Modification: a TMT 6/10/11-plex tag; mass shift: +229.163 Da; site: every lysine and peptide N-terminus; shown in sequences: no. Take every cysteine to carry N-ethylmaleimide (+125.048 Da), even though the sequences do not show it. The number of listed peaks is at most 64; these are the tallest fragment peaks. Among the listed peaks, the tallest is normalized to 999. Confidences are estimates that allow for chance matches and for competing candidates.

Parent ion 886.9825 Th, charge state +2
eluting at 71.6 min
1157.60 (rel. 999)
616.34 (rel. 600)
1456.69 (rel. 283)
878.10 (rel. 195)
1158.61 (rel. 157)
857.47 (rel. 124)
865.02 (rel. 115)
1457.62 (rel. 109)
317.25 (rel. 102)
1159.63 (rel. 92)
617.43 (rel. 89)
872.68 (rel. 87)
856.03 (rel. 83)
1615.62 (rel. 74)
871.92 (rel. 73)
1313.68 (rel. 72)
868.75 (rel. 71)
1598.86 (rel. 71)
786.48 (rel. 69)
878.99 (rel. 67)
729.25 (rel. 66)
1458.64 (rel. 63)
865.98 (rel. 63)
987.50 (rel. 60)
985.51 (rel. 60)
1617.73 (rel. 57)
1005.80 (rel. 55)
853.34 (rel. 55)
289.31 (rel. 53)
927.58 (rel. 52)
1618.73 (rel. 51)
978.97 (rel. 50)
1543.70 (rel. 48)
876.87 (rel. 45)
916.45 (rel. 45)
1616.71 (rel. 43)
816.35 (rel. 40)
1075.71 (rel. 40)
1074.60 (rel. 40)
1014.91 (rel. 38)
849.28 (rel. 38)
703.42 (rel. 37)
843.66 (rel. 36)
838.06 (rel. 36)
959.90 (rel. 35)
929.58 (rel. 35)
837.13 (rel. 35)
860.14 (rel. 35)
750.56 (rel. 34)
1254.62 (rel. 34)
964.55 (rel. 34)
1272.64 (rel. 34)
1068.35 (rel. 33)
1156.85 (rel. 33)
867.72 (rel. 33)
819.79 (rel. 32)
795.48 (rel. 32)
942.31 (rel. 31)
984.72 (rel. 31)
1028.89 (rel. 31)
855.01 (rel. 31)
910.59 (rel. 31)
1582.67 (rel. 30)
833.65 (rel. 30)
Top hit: SPSN(deam)GLAQTLNWVR, 0.98
Theoretical neutral mass: 1771.9420 Da
Matched intensity: 59%
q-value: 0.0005
Measured neutral mass: 1771.950 Da
Order taken from the database: P2-S3, G5-L6, T9-N11, W12-V13
Annotated peaks: y(7) 916.45, y(8) 987.50, y(10) 1157.60, y(11) 1272.64, y(13) 1456.69, b(1) 317.25, b(4) 616.34, b(6) 786.48, b(7) 857.47, b(8) 985.51, b(11) 1313.68, b(13) 1598.86, y(11)-18 1254.62, a(1) 289.31, precursor-18^2+ 878.10, b(4) isotope 617.43, y(10) isotope 1158.61, y(13) isotope 1457.62

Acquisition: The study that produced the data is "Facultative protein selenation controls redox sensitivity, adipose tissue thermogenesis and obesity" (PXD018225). Sample source (organism): Mus musculus. Peptides were generated by digestion with trypsin. Tandem mass spectra were obtained on LTQ Orbitrap Velos by means of CID fragmentation. Fragment masses are of low resolution, good to about 0.5 m/z.